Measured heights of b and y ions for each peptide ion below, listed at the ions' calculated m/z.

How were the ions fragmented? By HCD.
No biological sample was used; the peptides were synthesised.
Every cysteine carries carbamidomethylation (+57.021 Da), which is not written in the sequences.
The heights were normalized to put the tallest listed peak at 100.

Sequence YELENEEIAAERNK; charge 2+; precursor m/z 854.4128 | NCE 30
[
1415.713, 30 "y12"
1302.628, 40 "y11"
1173.586, 60 "y10"
1059.543, 30 "y9"
930.500, 60 "y8"
907.368, 10 "b7"
801.458, 40 "y7"
772.881, 20 "y13 2+"
708.360, 90 "y12 2+"
688.374, 90 "y6"
651.818, 30 "y11 2+"
617.337, 30 "y5"
417.257, 30 "y3"
406.197, 30 "b3"
293.113, 100 "b2"
]

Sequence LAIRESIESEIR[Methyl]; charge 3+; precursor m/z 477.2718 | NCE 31
[
976.495, 5 "y8"
912.515, 5 "b8"
847.452, 1 "y7"
783.472, 25 "b7"
760.420, 2 "y6"
670.388, 35 "b6"
658.862, 100 "y11 2+"
647.336, 48 "y5"
623.344, 76 "y10 2+"
566.801, 8 "y9 2+"
518.293, 48 "y4"
431.261, 8 "y3"
335.698, 3 "b6 2+"
302.219, 35 "y2"
189.135, 32 "y1"
185.128, 13 "b2"
]

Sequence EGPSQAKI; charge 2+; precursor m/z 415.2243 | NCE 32
[
700.399, 19 "y7"
698.347, 4 "b7"
643.377, 33 "y6"
546.325, 100 "y5"
459.293, 31 "y4"
350.703, 5 "y7 2+"
331.234, 70 "y3"
322.192, 100 "y6 2+"
260.197, 74 "y2"
187.071, 8 "b2"
132.102, 53 "y1"
]

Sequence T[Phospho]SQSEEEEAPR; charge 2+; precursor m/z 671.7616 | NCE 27
[
1161.502, 20 "y10"
1074.470, 5 "y9"
946.411, 100 "y8"
859.379, 19 "y7"
730.337, 32 "y6"
601.294, 23 "y5"
581.255, 4 "y10 2+"
537.739, 11 "y9 2+"
472.251, 13 "y4"
397.112, 6 "b3"
343.209, 25 "y3"
272.172, 32 "y2"
269.053, 2 "b2"
175.119, 2 "y1"
]

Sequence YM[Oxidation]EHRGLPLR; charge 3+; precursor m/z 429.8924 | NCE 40
[
562.803, 1 "y9 2+"
555.361, 45 "y5"
498.340, 6 "y4"
489.286, 15 "y8 2+"
424.764, 46 "y7 2+"
385.256, 42 "y3"
356.235, 9 "y6 2+"
311.106, 1 "b2"
288.203, 9 "y2"
193.132, 3 "y3 2+"
175.119, 100 "y1"
]